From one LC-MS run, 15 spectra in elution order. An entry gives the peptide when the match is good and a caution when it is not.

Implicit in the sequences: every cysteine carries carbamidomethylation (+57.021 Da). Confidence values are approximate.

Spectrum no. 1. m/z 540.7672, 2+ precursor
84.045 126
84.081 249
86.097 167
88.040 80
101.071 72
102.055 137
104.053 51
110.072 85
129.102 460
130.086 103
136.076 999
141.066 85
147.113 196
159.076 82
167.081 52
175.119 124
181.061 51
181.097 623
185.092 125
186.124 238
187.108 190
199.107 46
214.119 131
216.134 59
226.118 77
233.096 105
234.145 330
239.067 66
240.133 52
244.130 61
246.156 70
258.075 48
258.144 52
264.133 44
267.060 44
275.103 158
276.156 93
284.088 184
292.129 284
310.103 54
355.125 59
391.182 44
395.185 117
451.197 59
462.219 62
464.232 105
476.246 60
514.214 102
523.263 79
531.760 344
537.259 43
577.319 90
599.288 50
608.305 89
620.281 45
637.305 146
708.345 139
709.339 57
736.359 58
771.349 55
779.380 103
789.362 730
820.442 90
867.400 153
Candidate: EMDKLTESK
Probability correct: 0.95
Next best: none close
Residues whose order the peaks leave open: D3-K4, T6-E7
Peak identities:
147.113: y1
234.145: y2
464.232: y4
577.319: y5
820.442: y7
476.246: y8++
129.102: y1-H2O
130.086: y1-NH3
216.134: y2-H2O
599.288: b5-H2O
102.055: a1
233.096: a2
531.760: parent-H2O++
84.045: E-H2O immonium
84.081: K-NH3 immonium
86.097: L/I immonium
88.040: D immonium
104.053: M immonium

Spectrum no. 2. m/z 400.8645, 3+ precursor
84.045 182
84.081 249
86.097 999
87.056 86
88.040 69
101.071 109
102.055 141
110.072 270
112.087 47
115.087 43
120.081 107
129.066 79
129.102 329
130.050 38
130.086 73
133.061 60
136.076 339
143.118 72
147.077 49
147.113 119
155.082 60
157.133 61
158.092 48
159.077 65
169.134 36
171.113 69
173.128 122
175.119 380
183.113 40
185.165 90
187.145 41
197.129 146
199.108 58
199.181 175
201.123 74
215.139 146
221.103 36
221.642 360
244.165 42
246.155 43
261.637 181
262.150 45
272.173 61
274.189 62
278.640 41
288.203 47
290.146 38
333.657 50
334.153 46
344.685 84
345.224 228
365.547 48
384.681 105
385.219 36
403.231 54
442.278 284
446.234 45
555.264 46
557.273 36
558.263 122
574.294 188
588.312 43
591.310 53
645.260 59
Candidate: YEHTGGNPGLR
Probability correct: 0.65
Next best: anything else 0.35
Peak identities:
175.119: y1
288.203: y2
345.224: y3
442.278: y4
221.642: y4++
645.260: b6
158.092: y1-NH3
84.045: E-H2O immonium
86.097: L/I immonium
87.056: N immonium
102.055: E immonium
110.072: H immonium
112.087: R-NH3 immonium
136.076: Y immonium

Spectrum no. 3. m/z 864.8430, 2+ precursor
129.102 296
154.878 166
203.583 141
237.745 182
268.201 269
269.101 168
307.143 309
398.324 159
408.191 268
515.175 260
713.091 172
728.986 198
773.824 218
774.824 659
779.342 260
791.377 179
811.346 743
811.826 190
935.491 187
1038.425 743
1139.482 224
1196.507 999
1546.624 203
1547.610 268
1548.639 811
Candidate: DSGDGTGTCVNEQTCK
Probability correct: 0.90
Next best: none close
Residues whose order the peaks leave open: D1-T6, C9-V10, N11-Q13, C15-K16
Peak identities:
307.143: y2
408.191: y3
779.342: y6
1038.425: y8
1139.482: y9
1196.507: y10
129.102: y1-H2O
515.175: b6-H2O

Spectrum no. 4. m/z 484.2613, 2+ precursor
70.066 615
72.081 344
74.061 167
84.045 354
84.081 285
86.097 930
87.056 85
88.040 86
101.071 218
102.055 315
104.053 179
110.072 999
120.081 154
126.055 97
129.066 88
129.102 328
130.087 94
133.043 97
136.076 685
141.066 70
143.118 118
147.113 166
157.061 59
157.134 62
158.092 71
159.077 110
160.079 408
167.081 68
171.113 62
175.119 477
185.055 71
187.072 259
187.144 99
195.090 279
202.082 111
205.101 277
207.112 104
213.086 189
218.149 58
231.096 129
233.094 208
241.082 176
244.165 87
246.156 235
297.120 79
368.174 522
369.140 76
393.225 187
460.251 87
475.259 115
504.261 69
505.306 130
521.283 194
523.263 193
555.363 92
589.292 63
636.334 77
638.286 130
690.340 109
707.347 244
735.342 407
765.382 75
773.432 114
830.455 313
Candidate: not identified

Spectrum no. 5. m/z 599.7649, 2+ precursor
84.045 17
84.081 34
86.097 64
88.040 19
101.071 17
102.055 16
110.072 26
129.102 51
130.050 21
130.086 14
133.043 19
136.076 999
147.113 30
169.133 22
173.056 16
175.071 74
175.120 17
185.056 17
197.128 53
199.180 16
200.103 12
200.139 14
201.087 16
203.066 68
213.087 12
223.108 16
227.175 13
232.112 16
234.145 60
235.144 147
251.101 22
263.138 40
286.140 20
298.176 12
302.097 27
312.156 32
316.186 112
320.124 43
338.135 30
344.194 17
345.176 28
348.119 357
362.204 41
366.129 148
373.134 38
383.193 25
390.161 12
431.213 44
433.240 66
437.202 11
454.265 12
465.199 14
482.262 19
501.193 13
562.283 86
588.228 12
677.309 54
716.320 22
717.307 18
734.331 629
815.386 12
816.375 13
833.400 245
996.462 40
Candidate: no reliable match

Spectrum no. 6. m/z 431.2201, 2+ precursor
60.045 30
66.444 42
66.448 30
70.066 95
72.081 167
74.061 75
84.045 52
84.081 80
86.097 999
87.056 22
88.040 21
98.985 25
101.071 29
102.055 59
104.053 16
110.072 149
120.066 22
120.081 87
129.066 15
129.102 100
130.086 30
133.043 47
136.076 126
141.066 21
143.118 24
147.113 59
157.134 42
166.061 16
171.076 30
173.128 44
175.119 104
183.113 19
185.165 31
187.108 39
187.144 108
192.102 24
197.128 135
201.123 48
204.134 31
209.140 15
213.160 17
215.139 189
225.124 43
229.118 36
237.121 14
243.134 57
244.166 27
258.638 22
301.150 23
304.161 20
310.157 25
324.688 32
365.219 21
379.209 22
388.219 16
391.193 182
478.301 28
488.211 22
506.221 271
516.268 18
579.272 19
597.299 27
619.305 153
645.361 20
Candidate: ELLDSER
Probability correct: 0.85
Next best: anything else 0.15
Residues whose order the peaks leave open: E1-L2
Peak identities:
175.119: y1
304.161: y2
391.193: y3
506.221: y4
619.305: y5
310.157: y5++
243.134: b2
488.211: y4-H2O
301.150: y5-H2O++
225.124: b2-H2O
102.055: a1
215.139: a2
201.123: int LD-CO
229.118: int LD
60.045: S immonium
84.045: E-H2O immonium
86.097: L/I immonium
88.040: D immonium

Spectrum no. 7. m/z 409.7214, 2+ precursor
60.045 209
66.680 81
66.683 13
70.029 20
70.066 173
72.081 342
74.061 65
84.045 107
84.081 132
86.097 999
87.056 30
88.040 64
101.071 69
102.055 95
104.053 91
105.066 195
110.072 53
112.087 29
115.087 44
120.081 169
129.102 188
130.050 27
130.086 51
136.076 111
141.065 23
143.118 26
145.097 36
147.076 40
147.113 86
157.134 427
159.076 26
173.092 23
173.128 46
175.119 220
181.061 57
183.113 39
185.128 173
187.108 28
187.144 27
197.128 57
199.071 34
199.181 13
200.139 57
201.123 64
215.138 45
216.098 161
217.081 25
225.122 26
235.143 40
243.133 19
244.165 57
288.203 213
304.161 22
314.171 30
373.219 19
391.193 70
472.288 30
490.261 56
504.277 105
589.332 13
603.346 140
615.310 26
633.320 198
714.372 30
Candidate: SQLSDLR
Probability correct: 0.60
Next best: anything else 0.40
Peak identities:
175.119: y1
288.203: y2
490.261: y4
603.346: y5
216.098: b2
714.372: y6-NH3
199.071: b2-NH3
60.045: a1
84.045: Q-NH3 immonium
86.097: L/I immonium
88.040: D immonium
101.071: Q immonium
112.087: R-NH3 immonium

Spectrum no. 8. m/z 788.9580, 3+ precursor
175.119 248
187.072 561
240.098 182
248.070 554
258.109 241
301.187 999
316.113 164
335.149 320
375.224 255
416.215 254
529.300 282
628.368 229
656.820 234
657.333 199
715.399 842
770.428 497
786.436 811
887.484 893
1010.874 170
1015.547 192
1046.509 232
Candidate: unidentified

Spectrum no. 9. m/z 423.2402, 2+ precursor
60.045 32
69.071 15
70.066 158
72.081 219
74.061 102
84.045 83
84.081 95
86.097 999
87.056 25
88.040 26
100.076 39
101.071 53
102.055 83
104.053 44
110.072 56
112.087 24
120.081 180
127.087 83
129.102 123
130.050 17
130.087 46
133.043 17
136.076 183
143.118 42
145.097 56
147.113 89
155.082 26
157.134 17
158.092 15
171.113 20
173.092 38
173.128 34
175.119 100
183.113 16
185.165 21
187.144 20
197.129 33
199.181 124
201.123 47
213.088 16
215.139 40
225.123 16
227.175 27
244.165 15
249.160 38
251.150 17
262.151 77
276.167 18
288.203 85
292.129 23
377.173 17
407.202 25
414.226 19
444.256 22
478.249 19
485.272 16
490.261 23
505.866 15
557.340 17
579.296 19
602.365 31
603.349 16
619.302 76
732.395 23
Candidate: LLESDLR
Probability correct: 0.30
Next best: LLESDIR 0.30; anything else 0.40
Peak identities, taking the likeliest candidate:
175.119: y1
288.203: y2
490.261: y4
619.302: y5
732.395: y6
227.175: b2
158.092: y1-NH3
199.181: a2
60.045: S immonium
84.045: E-H2O immonium
86.097: L/I immonium
88.040: D immonium
102.055: E immonium
112.087: R-NH3 immonium

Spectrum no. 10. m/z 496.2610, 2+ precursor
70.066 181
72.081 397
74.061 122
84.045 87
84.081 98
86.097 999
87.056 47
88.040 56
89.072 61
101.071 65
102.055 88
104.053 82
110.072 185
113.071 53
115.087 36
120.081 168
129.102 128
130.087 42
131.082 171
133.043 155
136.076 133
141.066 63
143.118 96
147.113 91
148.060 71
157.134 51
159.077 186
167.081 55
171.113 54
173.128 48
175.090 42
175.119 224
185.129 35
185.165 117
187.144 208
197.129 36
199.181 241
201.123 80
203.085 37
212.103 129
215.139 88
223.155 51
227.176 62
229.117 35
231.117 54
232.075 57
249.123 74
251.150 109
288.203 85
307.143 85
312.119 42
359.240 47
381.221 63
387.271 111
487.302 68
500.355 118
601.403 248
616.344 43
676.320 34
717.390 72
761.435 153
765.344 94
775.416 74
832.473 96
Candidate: LITEIDCK
Probability correct: 0.30
Next best: anything else 0.70
Peak identities:
147.113: y1
307.143: y2
765.344: y6
227.176: b2
129.102: y1-H2O
130.087: y1-NH3
199.181: a2
74.061: T immonium
84.045: E-H2O immonium
84.081: K-NH3 immonium
86.097: L/I immonium
88.040: D immonium
102.055: E immonium
133.043: C(cam) immonium

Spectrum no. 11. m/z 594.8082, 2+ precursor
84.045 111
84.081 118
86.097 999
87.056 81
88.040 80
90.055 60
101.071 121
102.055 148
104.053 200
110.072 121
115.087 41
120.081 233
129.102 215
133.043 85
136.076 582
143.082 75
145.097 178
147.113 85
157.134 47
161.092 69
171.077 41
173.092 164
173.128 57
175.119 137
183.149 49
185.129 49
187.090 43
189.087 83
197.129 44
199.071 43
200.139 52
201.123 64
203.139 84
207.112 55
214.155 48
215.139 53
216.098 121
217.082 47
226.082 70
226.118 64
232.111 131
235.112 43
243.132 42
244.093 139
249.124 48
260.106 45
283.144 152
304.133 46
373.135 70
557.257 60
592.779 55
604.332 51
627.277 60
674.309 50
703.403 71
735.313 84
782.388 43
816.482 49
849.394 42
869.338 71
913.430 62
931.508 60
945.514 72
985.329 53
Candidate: NEEIVNLETK
Probability correct: 0.80
Next best: anything else 0.20
Peak identities:
147.113: y1
604.332: y5
703.403: y6
816.482: y7
244.093: b2
373.135: b3
129.102: y1-H2O
226.082: b2-H2O
87.056: a1
216.098: a2
84.045: E-H2O immonium
84.081: K-NH3 immonium
86.097: L/I immonium
102.055: E immonium

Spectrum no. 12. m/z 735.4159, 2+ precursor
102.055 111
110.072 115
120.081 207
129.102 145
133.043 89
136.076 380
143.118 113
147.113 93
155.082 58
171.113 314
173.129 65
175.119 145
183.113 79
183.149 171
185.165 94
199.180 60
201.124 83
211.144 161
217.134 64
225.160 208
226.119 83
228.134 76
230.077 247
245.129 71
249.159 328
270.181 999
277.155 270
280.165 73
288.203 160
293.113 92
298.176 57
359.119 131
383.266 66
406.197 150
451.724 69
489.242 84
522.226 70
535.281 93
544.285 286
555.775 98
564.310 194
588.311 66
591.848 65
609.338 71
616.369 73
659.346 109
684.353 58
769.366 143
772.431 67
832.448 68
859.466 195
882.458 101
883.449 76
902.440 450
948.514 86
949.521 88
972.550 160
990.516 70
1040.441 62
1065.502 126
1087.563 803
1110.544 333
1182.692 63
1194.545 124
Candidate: LSSPILSLAVNNNK
Probability correct: 0.90
Next best: none close
Residues whose order the peaks leave open: L1-S2, P4-I5
Peak identities:
147.113: y1
489.242: y4
588.311: y5
659.346: y6
772.431: y7
859.466: y8
972.550: y9
1182.692: y11
591.848: y11++
201.124: b2
129.102: y1-H2O
183.113: b2-H2O
173.129: a2
Likely interfering peptide: IYEYPECLDLR/2 at m/z 735.85, with y1 175.119, b2 277.155, y2 288.203, b3 406.197, y7 902.440, y8 1065.502, y9 1194.545

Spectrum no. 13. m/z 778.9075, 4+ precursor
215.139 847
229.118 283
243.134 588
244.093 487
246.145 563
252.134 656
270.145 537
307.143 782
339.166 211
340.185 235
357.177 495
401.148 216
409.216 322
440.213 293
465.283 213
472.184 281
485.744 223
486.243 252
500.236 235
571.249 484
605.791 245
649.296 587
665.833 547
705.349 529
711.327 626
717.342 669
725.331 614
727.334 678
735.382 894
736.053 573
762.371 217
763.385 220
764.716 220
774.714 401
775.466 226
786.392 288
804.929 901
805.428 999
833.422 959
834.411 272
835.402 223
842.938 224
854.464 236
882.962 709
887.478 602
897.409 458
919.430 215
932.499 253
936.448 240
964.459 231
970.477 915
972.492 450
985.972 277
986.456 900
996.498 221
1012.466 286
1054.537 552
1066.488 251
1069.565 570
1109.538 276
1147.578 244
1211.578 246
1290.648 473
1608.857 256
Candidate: unassigned

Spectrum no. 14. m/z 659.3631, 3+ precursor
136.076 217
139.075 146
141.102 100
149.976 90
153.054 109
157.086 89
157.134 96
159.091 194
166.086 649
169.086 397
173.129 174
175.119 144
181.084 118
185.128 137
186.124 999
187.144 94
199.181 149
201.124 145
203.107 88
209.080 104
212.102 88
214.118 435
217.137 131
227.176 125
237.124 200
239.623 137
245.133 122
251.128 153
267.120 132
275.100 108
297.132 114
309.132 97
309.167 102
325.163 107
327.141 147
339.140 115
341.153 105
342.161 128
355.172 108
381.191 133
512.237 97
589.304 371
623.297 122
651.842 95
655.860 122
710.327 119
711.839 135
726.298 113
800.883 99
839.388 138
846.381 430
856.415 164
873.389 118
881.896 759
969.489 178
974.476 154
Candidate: not identified

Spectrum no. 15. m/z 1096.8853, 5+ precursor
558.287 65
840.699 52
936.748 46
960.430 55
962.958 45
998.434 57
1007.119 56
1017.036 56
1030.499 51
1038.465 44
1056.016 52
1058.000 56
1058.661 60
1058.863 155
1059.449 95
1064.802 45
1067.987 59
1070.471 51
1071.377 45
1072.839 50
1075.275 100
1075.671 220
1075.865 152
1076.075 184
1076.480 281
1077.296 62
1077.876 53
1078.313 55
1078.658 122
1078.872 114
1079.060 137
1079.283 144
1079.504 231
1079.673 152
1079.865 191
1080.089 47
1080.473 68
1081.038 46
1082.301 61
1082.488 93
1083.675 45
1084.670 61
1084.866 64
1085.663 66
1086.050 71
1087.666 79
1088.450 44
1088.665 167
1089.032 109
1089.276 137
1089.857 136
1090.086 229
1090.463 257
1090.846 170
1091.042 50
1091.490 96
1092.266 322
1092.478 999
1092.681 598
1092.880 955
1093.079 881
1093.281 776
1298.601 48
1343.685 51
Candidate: unknown

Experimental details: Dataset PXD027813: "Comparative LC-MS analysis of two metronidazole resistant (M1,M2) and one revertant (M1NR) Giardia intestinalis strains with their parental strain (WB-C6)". The sample analysed here came from Giardia lamblia ATCC 50803. Sample details: material: trophozoite cells; medium: TYI-S-33; strain: WB-C6; genotype: parental, metronidazole sensitive. Proteins were subjected to digestion with trypsin. Note that the data were acquired on Q Exactive Plus with HCD fragmentation.